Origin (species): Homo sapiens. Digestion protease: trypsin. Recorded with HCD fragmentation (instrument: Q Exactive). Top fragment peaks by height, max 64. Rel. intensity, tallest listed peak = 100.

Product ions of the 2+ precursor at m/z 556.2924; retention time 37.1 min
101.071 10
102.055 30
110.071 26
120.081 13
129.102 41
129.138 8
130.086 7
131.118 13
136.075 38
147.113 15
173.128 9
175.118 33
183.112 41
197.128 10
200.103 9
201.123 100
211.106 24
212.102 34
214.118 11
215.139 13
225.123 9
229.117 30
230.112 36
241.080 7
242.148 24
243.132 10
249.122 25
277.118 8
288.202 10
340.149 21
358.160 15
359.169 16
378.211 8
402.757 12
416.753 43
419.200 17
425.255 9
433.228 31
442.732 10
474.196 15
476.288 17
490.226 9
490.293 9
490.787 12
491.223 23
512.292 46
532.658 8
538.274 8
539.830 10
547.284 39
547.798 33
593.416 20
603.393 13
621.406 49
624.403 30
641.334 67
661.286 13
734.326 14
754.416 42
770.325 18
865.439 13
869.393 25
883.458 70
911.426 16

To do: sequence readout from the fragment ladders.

For precursor m/z 556.2924 and charge 2+: neutral mass 1110.570 Da.

y series | from C-terminus | start H2O + H+ (19.018):
y1 175.118: +156.100 = R
y2 288.202: +113.084 = L/I
y3 425.255: +137.053 = H
y4 512.292: +87.037 = S
y5 641.334: +129.042 = perhaps E
y6 754.416: +113.082 = L/I
y7 883.458: +129.042 = E
The gap from the last y ion to the whole peptide (MH+) is 228.12, which corresponds to possibly D + L/I, or E + V (order not shown)

b series, read from the N-terminus, starting from a proton (1.007):
b2 229.117: +228.110 = possibly D + L/I, or E + V, or M + P (order not shown)
b3 358.160: +129.043 = E

The steps fix <228.110>EL<129.042>SHLR, where a mass stands for residues that they leave open. L is written for L/I.

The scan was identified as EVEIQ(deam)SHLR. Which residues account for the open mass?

EV accounts for the 228.110 gap (calc. 228.111).
Q(deam) accounts for the 129.042 gap (calc. 129.043).
Calculated mass 1110.567 Da; observed 1110.570 Da.

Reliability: 0.99
Labelled peaks: y1+ (175.118), y2+ (288.202), y3+ (425.255), y4+ (512.292), y5+ (641.334), y6+ (754.416), y7+ (883.458), b2+ (229.117), b3+ (358.160), y7-H2O++ (433.228), b2-H2O+ (211.106), b3-H2O+ (340.149), a1+ (102.055), a2+ (201.123), precursor-H2O++ (547.284), EI-CO internal (215.139), EI-H2O internal (225.123), EI internal (243.132), imm. H (110.071)